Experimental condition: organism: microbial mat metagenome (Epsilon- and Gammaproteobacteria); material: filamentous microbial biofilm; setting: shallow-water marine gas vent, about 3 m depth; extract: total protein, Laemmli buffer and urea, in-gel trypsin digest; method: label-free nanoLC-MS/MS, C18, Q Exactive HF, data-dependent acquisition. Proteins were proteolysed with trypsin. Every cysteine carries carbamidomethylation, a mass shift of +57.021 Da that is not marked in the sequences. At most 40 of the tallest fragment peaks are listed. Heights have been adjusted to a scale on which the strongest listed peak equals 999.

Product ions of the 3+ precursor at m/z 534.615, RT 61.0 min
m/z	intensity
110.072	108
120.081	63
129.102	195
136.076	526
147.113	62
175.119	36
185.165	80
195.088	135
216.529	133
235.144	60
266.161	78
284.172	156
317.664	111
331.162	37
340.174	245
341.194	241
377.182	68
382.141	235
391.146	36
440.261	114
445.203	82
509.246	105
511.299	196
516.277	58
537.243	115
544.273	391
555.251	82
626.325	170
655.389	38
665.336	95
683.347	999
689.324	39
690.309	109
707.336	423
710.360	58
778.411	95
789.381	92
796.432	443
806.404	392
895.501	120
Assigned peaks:
147.113 y1
284.172 y2
341.194 y3
440.261 y4
511.299 y5
626.325 y6
683.347 y7
796.432 y8
895.501 y9
331.162 b3
445.203 b4
544.273 b5
707.336 b6
806.404 b7
129.102 y1-H2O
266.161 y2-H2O
665.336 y7-H2O
689.324 b6-H2O
690.309 b6-NH3
789.381 b7-NH3
516.277 a5
778.411 a7
195.088 internal GH
377.182 internal NVY
110.072 H immonium
136.076 Y immonium
Best candidate: SDKNVYVIGDAVGHK - 0.99
Elemental formula: C70H112N20O23
Monoisotopic mass: 1600.8209 Da
Bonds covered: 12 of 14
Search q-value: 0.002
Precursor neutral mass: 1600.823 Da
Peptide ends: one end was not made by the enzyme
Residues whose order the peaks leave open: S1-K3